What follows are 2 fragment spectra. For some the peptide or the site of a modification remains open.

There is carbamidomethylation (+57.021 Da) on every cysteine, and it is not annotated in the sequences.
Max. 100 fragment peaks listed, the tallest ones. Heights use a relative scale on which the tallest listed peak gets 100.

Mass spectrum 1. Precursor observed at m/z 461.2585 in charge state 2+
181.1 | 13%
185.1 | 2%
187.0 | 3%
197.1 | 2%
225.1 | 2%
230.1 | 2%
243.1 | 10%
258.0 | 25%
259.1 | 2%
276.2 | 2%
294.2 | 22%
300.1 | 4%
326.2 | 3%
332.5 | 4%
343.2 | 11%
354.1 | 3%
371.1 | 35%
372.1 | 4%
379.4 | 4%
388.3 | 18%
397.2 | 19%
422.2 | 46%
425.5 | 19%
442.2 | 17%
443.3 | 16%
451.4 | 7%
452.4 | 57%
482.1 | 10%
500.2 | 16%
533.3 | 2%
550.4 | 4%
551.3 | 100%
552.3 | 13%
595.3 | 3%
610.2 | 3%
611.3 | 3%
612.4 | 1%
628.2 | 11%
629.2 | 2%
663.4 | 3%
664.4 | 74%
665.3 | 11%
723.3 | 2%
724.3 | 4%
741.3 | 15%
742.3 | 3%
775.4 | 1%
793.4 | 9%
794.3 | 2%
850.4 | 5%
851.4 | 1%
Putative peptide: EAVAEQIR(+6) (0.60); EAVEAQIR(+6) (0.15); ELKEKM(ox)K (0.10)
Peak annotations, taking the likeliest candidate: 181.1 y1+; 294.2 y2+; 422.2 y3+; 551.3 y4+; 397.2 y7++; 300.1 b3+; 371.1 b4+; 500.2 b5+; 628.2 b6+; 741.3 b7+; 533.3 y4-H2O+; 354.1 b4-NH3+; 482.1 b5-H2O+; 610.2 b6-H2O+; 611.3 b6-NH3+; 723.3 b7-H2O+; 724.3 b7-NH3+; 343.2 a4+; 452.4 p-H2O++; 372.1 b4+ 13C; 552.3 y4+ 13C; 612.4 b6-NH3+ 13C; 629.2 b6+ 13C; 742.3 b7+ 13C

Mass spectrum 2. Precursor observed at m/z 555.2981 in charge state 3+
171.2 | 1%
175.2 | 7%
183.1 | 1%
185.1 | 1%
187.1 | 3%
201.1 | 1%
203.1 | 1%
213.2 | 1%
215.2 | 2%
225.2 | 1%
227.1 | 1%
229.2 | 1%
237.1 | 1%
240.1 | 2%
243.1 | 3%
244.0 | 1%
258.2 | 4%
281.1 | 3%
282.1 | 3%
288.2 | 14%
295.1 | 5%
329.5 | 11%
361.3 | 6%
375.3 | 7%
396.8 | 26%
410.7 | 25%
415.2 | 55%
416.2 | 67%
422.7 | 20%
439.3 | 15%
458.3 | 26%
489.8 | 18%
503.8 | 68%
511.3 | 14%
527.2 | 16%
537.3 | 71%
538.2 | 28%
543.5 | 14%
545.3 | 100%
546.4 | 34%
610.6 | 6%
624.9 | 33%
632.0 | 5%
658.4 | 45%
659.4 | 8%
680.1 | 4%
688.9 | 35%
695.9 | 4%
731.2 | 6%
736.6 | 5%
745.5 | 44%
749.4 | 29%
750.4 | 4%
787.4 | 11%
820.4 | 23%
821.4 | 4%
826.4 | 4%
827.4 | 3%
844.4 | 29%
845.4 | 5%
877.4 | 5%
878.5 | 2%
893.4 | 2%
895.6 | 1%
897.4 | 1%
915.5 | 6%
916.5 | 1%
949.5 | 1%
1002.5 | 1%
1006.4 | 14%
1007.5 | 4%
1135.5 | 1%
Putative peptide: TSLENIWR(+6)PCLHK(+4) (0.55); LPWHNTAGGRAQEVK (0.05)
Peak annotations, taking the likeliest candidate: 288.2 y2+; 281.1 y4++; 820.4 y6+; 410.7 y6++; 545.3 b5+; 844.4 b7+; 422.7 b7++; 688.9 b11++; 527.2 b5-H2O+; 826.4 b7-H2O+; 543.5 b9-H2O++; 329.5 b6++ or y5++; 503.8 y7++ or b8++; 658.4 y5+ or b6+; 1006.4 y7+ or b8+; 546.4 b5+ 13C; 821.4 y6+ 13C; 845.4 b7+ 13C

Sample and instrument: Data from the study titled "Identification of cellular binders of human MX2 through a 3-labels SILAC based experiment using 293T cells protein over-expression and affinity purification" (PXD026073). The sample originates from Homo sapiens. The protein sample was treated with trypsin for digestion. The data come from LTQ Orbitrap Velos. Low-resolution MS/MS; allow 0.5 m/z on fragment masses.